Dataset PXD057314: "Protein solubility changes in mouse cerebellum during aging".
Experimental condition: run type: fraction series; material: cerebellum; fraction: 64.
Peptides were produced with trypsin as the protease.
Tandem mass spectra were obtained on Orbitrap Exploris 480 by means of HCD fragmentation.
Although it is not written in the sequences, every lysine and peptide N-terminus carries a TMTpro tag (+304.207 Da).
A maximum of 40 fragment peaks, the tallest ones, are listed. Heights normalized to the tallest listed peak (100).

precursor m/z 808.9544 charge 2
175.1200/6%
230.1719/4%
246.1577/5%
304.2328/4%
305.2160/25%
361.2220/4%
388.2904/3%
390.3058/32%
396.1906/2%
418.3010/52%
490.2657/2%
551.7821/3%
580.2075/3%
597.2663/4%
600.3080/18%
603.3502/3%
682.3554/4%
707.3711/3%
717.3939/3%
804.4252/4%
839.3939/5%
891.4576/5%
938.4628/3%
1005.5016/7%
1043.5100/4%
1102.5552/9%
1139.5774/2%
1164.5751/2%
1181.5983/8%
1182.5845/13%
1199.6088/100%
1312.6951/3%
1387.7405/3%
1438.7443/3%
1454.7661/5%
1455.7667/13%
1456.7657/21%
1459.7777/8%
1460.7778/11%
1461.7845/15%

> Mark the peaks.
175.1200 is y1; 305.2160 is cleaved tag; 361.2220 is y3; 390.3058 is a1; 396.1906 is internal PPNS; 418.3010 is b1; 490.2657 is y4; 551.7821 is y10^2+; 597.2663 is internal PPNSSN; 600.3080 is y11^2+; 603.3502 is y5; 717.3939 is y6; 804.4252 is y7; 891.4576 is y8; 1005.5016 is y9; 1102.5552 is y10; 1181.5983 is y11-H2O; 1182.5845 is y11-NH3; 1199.6088 is y11

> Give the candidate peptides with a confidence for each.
{"IPPNSSNLEVSR": "confident"}

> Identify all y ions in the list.
y1, y3, y4, y5, y6, y7, y8, y9, y10 and y11.